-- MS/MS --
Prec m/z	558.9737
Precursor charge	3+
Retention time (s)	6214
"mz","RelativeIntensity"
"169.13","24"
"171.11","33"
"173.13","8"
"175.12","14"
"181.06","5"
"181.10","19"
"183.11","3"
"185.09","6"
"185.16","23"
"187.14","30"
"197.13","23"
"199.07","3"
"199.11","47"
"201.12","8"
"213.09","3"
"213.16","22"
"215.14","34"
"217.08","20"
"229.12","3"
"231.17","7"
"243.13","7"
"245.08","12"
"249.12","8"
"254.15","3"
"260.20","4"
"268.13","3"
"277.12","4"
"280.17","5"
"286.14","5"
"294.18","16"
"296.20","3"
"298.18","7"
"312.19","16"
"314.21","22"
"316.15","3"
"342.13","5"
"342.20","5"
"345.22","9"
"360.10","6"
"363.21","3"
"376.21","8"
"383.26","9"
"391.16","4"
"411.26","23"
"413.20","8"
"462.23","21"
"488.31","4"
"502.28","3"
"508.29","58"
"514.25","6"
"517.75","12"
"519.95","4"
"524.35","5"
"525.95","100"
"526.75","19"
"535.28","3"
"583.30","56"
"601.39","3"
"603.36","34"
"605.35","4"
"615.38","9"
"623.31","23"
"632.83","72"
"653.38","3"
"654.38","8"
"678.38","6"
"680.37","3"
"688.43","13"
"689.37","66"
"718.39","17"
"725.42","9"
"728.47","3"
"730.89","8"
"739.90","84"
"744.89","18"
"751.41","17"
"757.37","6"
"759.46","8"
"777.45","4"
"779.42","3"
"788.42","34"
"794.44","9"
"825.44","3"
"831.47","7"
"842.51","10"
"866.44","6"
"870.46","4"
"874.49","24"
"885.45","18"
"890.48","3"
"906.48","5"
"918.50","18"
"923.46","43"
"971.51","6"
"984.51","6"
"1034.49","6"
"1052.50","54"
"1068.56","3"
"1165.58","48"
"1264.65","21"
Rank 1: VPTIVIEGDKDYGIR [0.99]
PTMs: none | Chemical formula: C75H123N19O24 | Precursor mass error: +0.3 ppm | Explained intensity: 74% | Bond coverage: 13 of 14 | Taxon: Aquifex aeolicus | Precursor neutral mass: 1673.899 Da | Order not fixed by the main ion series: G13-I14
Matched peaks:
| m/z | ion |
|---|---|
| 525.95 | y14³⁺ |
| 739.90 | y13²⁺ |
| 632.83 | y11²⁺ |
| 689.37 | y12²⁺ |
| 508.29 | y4 |
| 583.30 | y10²⁺ |
| 1052.50 | y9 |
| 1165.58 | y10 |
| 199.11 | internal-PT |
| 923.46 | y8 |
| 215.14 | internal-TI |
| 788.42 | y14²⁺ |
| 171.11 | internal-GI |
| 187.14 | internal-TI-CO |
| 169.13 | a2 |
| 197.13 | b2 |
| 411.26 | b4 |
| 185.16 | internal-IV-CO |
| 623.31 | y5 |
| 213.16 | internal-IV |
| 314.21 | internal-TIV |
| 1264.65 | y11 |
| 462.23 | y8²⁺ |
| 526.75 | y9²⁺ |
| 181.10 | internal-PT-H2O |
| 751.41 | y6 |
| 294.18 | internal-PTI-H2O |
| 312.19 | internal-PTI |
| 175.12 | y1 |
| 517.75 | y9-H2O²⁺ |
| 383.26 | a4 |
| 345.22 | y3 |
| 376.21 | y6²⁺ |
| 730.89 | y13-H2O²⁺ |
| 298.18 | b3 |
| 243.13 | internal-IE |
| 1034.49 | y9-H2O |
| 866.44 | y7 |
| 280.17 | b3-H2O |
| 342.20 | internal-VIE |
| 524.35 | internal-PTIVI |
| 680.37 | y12-H2O²⁺ |
| 653.38 | internal-PTIVIE |
| 779.42 | y14-H2O²⁺ |
| 296.20 | internal-TIV-H2O |

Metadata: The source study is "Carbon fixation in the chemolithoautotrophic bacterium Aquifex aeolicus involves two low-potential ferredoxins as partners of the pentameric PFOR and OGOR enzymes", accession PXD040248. The origin of the sample is Aquifex aeolicus. The sample: strain: VF5; material: cells; medium: SME mineral medium with thiosulfate under H2/CO2; time: late exponential phase; extract: total protein extract (5% SDS), S-Trap digestion. Peptides were produced with trypsin as the protease. Fragmentation: HCD; instrument: Q Exactive.